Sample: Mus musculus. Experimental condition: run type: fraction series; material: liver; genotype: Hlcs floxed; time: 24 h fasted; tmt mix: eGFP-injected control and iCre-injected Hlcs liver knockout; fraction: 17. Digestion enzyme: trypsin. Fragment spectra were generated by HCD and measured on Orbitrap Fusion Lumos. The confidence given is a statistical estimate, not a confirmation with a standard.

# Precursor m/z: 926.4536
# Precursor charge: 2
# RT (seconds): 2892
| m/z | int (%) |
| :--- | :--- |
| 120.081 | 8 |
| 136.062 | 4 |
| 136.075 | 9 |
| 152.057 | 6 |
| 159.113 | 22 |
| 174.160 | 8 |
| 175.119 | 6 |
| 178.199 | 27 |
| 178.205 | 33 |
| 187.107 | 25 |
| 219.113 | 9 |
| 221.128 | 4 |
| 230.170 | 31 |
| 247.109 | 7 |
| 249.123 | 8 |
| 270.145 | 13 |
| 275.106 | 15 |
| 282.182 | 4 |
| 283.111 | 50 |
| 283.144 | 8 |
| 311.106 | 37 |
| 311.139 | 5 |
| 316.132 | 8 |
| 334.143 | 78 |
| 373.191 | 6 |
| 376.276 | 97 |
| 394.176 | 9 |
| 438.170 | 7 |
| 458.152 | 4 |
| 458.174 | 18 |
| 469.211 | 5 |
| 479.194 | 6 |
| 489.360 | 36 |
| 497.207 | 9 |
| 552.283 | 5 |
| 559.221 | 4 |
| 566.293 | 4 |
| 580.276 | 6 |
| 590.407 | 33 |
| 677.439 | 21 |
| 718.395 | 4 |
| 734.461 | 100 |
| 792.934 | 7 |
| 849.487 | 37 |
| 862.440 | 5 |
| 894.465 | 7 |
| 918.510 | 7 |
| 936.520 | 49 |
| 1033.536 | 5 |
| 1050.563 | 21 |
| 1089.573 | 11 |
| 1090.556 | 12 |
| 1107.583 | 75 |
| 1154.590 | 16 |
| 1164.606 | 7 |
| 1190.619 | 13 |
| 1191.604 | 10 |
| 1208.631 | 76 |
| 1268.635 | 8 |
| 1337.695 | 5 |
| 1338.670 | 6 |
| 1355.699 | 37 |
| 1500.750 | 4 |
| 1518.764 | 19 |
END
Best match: SVM(ox)YFTGNSDGSTIK(tmt)
Probability: 0.99
Lower-ranked matches: -
Mods: oxidation on M3 and a TMT 6/10/11-plex tag on K15 | Precursor error: +0.2 ppm | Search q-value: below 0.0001 | Protein match: Coagulation factor V (F5, O88783) | Precursor neutral mass: 1850.893 Da | Residues whose order the peaks leave open: S1-V2
Assignments: y(1) (376.276); y(2) (489.360); y(3) (590.407); y(4) (677.439); y(5) (734.461); y(6) (849.487); y(7) (936.520); y(8) (1050.563); y(9) (1107.583); y(10) (1208.631); y(11) (1355.699); y(12) (1518.764); b(2) (187.107); b(3) (334.143); b(4) (497.207); y(7)-H2O (918.510); y(8)-NH3 (1033.536); y(9)-H2O (1089.573); y(9)-NH3 (1090.556); y(10)-H2O (1190.619); y(10)-NH3 (1191.604); y(11)-H2O (1337.695); y(11)-NH3 (1338.670); y(12)-H2O (1500.750); b(3)-CH4SO (270.145); b(3)-H2O (316.132); b(4)-H2O (479.194); b(5)-CH4SO (580.276); a(2) (159.113); a(4) (469.211); int. FT-CO (221.128); int. VM(ox) (247.109); int. FT (249.123); int. M(ox)Y-CO (283.111); int. YF-CO (283.144); int. M(ox)Y (311.106); int. YF (311.139); int. M(ox)YF (458.174); int. M(ox)YFT (559.221); imm(F) (120.081); imm(Y) (136.075); whole tag (230.170)